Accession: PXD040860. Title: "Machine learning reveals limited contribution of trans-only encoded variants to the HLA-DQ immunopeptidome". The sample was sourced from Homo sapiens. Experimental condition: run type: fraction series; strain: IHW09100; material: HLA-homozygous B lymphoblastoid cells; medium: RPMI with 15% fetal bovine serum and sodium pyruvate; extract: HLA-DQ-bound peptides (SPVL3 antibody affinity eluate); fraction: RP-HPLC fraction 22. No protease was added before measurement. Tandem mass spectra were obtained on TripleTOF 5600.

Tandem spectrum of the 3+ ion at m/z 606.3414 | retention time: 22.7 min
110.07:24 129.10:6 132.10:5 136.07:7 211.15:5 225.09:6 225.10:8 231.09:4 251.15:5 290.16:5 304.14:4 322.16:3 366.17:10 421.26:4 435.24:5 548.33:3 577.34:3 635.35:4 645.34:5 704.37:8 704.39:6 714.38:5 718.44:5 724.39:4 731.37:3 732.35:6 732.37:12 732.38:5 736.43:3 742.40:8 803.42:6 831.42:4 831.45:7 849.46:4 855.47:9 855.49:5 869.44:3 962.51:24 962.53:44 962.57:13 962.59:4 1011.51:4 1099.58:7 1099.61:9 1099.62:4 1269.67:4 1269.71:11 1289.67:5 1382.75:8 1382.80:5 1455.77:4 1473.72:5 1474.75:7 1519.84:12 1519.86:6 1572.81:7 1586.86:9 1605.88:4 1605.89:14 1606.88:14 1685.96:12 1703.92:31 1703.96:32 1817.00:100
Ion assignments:
132.10: y_1 +L
736.43: y_6
962.53: y_8 +PE
1099.58: y_9 +H
1269.71: y_11 +GL
635.35: y_11++
1382.80: y_12 +L
1519.84: y_13 +H
1606.88: y_14 +S
1703.92: y_15 +P
211.15: b_2 +LP
435.24: b_4 +SH
548.33: b_5 +L
718.44: b_7 +GL
855.49: b_8 +H
1586.86: b_14
1685.96: b_15 +V
1817.00: precursor
304.14: int. PSH-H2O
322.16: int. PSH
421.26: int. HLGL
732.37: int. PERVSY
110.07: immonium H
136.07: immonium Y
Peptide: LPSHLGLHPERVSYVL
ID confidence: high
Theoretical neutral mass: 1815.9996 Da
Precursor mass error: +1.5 ppm
Share of listed intensity explained: 54%
Bonds covered: 10 of 15
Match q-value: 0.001
Source protein: Disintegrin and metalloproteinase domain-containing protein 8 (ADAM8, P78325)
Neutral mass: 1816.002 Da
Residues the ladder does not order: G6-L7, P9-E10, R11-Y14